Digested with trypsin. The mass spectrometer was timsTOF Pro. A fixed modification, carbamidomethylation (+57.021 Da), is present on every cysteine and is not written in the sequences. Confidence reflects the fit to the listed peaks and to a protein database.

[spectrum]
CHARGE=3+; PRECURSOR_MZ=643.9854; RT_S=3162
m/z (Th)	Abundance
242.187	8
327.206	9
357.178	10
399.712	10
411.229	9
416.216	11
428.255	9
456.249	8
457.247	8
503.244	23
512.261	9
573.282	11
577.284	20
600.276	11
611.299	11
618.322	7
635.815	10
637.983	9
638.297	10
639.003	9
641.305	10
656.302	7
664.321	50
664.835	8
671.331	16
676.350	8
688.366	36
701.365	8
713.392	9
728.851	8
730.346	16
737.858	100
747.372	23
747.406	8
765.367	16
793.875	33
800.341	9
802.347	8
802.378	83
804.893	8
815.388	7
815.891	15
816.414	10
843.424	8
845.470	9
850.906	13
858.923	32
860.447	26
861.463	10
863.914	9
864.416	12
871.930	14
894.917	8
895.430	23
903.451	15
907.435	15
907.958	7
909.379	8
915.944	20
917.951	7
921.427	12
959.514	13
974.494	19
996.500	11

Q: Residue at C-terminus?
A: Residue: lysine (K).

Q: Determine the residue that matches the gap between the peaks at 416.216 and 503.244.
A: A gap of 87.028 fits serine (S), residue mass 87.032.

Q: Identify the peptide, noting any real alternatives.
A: VNIEFGQANHVAFSPDGK
Confidence in the match: 0.99

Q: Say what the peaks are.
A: 416.216 -> y4; 503.244 -> y5; 635.815 -> y12 2+; 664.321 -> y13 2+; 737.858 -> y14 2+; 802.378 -> y15 2+; 858.923 -> y16 2+; 915.944 -> y17 2+; 327.206 -> b3; 456.249 -> b4; 863.914 -> b16 2+; 728.851 -> y14-H2O 2+; 793.875 -> y15-NH3 2+; 907.435 -> y17-NH3 2+; 428.255 -> a4; 637.983 -> precursor-H2O 3+; 357.178 -> int NIE; 864.416 -> b16 2+ isotope

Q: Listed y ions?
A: y4, y5, y12, y13, y14, y15, y16 and y17.

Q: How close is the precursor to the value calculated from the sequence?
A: m/z (calc) = 643.9866; error = -1.9 ppm.

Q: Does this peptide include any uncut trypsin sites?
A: None.

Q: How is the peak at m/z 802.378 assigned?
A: m/z 802.378 = y15 2+; the last 15 residues (EFGQANHVAFSPDGK), charge 2+.